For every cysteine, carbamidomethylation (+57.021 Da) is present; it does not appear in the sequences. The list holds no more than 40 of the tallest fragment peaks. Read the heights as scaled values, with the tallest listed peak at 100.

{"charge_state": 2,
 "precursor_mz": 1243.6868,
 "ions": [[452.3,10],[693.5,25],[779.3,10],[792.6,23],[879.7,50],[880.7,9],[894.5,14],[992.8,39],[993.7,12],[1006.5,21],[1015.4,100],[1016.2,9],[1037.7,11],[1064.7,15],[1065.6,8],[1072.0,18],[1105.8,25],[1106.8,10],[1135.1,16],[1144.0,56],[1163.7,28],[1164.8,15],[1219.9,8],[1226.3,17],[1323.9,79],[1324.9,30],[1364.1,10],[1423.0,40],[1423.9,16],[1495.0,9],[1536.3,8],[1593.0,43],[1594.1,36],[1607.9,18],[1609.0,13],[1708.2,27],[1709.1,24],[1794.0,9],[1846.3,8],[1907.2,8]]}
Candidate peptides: {"TVGSLPSHDGLVSMLLSVLQAPVR[+10.0083]": "almost certain"}
Formula: C103[13C]6H186N26[15N]4O33S | Monoisotopic mass: 2485.3602 Da | Cleavages seen: 15 of 23 | Organism: Staphylococcus aureus | Precursor neutral mass: 2485.359 Da | Order not shown by the fragments: T1-V2, G3-S4, P6-H8, S13-M14, A21-R24
Annotated peaks: 452.3: y4, 693.5: y6, 792.6: y7, 879.7: y8, 992.8: y9, 1105.8: y10, 1323.9: y12, 1423.0: y13, 1536.3: y14, 1593.0: y15, 1708.2: y16, 1015.4: y19^2, 1072.0: y20^2, 1144.0: y22^2, 779.3: b8, 894.5: b9, 1064.7: b11, 1163.7: b12, 1495.0: b15, 1607.9: b16, 1794.0: b18, 1907.2: b19, 1219.9: y11-NH3, 880.7: y8+i, 993.7: y9+i, 1065.6: b11+i, 1106.8: y10+i, 1164.8: b12+i, 1324.9: y12+i, 1423.9: y13+i, 1594.1: y15+i, 1609.0: b16+i, 1709.1: y16+i

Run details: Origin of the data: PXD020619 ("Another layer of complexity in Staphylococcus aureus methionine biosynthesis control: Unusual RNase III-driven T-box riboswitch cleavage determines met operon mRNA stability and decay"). Origin (species): Staphylococcus aureus subsp. aureus str. Newman. Conditions of this sample: strain: Newman; material: cells; medium: chemically defined medium without methionine; treatment: methionine addition after methionine deprivation; dose: 10 mM methionine. The enzyme used for digestion was trypsin. Fragment m/z values are accurate only to about 0.5.